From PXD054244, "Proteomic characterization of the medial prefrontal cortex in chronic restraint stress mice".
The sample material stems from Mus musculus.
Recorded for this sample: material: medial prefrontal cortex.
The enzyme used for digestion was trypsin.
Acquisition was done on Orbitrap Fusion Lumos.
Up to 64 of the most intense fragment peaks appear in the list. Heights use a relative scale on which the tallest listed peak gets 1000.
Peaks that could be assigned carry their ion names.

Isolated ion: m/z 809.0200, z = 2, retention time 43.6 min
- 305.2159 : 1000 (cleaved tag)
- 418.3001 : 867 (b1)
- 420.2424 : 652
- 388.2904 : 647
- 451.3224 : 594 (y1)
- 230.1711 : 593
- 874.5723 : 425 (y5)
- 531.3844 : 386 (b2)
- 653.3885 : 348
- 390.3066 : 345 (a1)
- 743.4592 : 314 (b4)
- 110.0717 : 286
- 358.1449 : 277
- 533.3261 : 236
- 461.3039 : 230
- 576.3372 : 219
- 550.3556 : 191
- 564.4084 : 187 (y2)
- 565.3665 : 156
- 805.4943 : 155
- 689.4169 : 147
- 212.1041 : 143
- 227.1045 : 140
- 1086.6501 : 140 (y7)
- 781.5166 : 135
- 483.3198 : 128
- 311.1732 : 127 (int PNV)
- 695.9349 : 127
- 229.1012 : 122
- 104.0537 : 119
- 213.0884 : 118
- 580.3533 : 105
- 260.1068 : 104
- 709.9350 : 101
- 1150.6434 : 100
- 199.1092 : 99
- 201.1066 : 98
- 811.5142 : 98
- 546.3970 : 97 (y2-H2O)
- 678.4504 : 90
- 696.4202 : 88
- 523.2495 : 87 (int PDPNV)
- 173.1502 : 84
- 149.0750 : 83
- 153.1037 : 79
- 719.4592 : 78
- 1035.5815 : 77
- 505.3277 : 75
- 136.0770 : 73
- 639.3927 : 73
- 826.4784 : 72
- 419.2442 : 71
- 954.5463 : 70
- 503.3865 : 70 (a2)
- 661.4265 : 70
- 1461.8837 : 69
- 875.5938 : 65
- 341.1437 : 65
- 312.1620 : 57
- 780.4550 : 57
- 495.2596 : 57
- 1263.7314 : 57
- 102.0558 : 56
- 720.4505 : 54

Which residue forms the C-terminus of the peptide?
That is lysine (K).

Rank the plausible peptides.
[TMTpro]-IIPDPNVIK[TMTpro], high, 98%

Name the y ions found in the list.
y1, y2, y5 and y7.

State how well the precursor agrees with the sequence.
Calc. m/z 809.0152, error +5.9 ppm.